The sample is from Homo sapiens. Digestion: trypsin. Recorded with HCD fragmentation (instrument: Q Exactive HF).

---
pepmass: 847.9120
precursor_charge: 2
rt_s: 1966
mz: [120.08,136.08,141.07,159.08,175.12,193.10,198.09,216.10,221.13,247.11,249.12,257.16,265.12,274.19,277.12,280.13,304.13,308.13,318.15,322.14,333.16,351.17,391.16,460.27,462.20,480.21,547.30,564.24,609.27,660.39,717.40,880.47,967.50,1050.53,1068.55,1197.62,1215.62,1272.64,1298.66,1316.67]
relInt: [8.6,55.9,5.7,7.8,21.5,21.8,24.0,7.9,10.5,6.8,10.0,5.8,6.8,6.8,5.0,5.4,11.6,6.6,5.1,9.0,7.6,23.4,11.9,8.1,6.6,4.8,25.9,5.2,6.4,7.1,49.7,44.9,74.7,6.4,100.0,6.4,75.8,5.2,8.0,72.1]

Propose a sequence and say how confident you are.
{"ASGYTFTSYGISWVR": "99%"}

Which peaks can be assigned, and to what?
120.08 imm F; 136.08 imm Y; 141.07 b2-H2O; 159.08 b2; 175.12 y1; 198.09 b3-H2O; 216.10 b3; 221.13 TF-CO internal; 247.11 YT-H2O internal; 249.12 TF internal; 257.16 y2-NH3; 265.12 YT internal; 274.19 y2; 304.13 GYT-H2O internal; 308.13 SGY internal; 322.14 GYT internal; 460.27 y3; 462.20 b5-H2O; 480.21 b5; 547.30 y4; 609.27 b6-H2O; 660.39 y5; 717.40 y6; 880.47 y7; 967.50 y8; 1050.53 y9-H2O; 1068.55 y9; 1215.62 y10; 1298.66 y11-H2O; 1316.67 y11

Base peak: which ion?
It is y9 at m/z 1068.55: the last 9 residues (TSYGISWVR), charge 1+.